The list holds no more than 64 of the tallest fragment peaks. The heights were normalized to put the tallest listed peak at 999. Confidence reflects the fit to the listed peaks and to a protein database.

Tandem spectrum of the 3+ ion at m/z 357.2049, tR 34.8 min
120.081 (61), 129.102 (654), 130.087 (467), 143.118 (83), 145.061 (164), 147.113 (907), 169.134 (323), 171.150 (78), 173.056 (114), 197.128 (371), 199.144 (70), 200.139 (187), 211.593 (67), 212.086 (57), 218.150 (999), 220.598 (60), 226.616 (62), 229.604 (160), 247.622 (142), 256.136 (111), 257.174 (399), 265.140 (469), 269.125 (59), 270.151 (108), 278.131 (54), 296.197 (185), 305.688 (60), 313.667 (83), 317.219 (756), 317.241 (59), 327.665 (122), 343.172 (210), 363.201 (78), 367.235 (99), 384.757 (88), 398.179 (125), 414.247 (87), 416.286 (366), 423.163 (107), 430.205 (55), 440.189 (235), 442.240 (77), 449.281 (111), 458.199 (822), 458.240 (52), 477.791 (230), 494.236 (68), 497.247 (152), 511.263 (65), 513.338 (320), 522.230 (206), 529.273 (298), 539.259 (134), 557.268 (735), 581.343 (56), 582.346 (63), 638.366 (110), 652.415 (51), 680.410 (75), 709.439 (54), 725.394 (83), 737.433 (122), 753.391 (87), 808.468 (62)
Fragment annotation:
- y1-H2O, 129.102
- y1-NH3, 130.087
- a2, 145.061
- y1, 147.113
- int. VP-CO, 169.134
- int. VV-CO, 171.150
- b2, 173.056
- int. VP, 197.128
- int. VV, 199.144
- y2-H2O, 200.139
- y2, 218.150
- b4-H2O++, 220.598
- b4++, 229.604
- y5++, 257.174
- int. VPV, 296.197
- y3, 317.219
- b6++, 327.665
- int. GER, 343.172
- int. PVVA, 367.235
- y7++, 384.757
- y4, 416.286
- a4, 430.205
- b4-H2O, 440.189
- int. GERV, 442.240
- y8++, 449.281
- b4, 458.199
- y9++, 477.791
- y5, 513.338
- a5, 529.273
- b5-H2O, 539.259
- b5, 557.268
- a7, 725.394
- b7, 753.391
Rank 1: DGERVPVVAK (confidence 99%)
PTMs: none | Theoretical neutral mass: 1068.5928 Da | Precursor mass error: +0.1 ppm | Intensity explained: 77% | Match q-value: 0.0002 | Protein match: Coatomer subunit beta' (LOC113504086, A0A7E5WNS7) | Species: Trichoplusia ni | Stretches of unproven order: none

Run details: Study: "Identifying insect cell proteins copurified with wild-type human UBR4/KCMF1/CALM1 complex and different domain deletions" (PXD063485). This one is from Trichoplusia ni. Digestion: Asp-N. Acquired on Orbitrap Exploris 480 with HCD.